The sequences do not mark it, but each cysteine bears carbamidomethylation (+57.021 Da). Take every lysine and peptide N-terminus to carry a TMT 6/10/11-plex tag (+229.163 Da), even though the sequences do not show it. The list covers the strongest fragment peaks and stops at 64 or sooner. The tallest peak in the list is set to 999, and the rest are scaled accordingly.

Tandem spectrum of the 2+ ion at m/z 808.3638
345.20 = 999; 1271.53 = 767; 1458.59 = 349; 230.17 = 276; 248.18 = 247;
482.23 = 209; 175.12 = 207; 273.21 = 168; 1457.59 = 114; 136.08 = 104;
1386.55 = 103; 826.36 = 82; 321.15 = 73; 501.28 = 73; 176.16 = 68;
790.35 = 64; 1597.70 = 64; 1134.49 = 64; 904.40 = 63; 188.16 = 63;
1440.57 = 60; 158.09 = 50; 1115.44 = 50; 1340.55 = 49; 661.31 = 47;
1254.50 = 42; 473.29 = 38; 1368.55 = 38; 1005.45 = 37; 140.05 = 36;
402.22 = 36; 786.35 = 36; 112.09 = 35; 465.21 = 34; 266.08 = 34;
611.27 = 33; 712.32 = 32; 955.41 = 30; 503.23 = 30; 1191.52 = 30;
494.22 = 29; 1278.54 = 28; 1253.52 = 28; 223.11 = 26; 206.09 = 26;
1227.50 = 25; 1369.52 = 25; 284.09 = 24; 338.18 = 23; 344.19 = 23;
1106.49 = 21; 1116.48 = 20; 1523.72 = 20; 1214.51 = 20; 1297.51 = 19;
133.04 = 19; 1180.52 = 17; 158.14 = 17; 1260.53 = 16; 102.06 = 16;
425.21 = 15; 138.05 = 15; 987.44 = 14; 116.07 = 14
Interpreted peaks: 175.12 is y1 +R | 338.18 is y2 +Y | 425.21 is y3 +S | 482.23 is y4 +G | 611.27 is y5 +E | 712.32 is y6 +T | 826.36 is y7 +N | 955.41 is y8 +E | 1115.44 is y9 +C | 1214.51 is y10 +V | 1271.53 is y11 +G | 345.20 is b1 +N[Deamidated] | 402.22 is b2 +G | 501.28 is b3 +V | 661.31 is b4 +C | 790.35 is b5 +E | 904.40 is b6 +N | 1005.45 is b7 +T | 1134.49 is b8 +E | 1191.52 is b9 +G | 1278.54 is b10 +S | 158.09 is y1-NH3 | 321.15 is y2-NH3 | 465.21 is y4-NH3 | 1253.52 is y11-H2O | 1254.50 is y11-NH3 | 987.44 is b7-H2O | 1116.48 is b8-H2O | 1260.53 is b10-H2O | 473.29 is a3 | 1106.49 is a8 | 102.06 is imm E | 112.09 is imm R-NH3 | 133.04 is imm C(cam) | 136.08 is imm Y | 230.17 is intact tag
Hits: {"N[Deamidated]GVCENTEGSYR": 0.99}
Modified residues: deamidation on N1; Chemical formula: C62[13C]4H103N18[15N]O26S; Monoisotopic mass: 1614.7147 Da; Precursor neutral mass: 1614.713 Da; Order not shown by the fragments: none

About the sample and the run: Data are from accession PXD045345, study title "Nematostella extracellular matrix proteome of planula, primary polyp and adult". The sample under study is from Nematostella vectensis. Experimental condition: material: decellularized mesoglea (extracellular matrix). The digestion used trypsin. The peptides were measured on Q Exactive.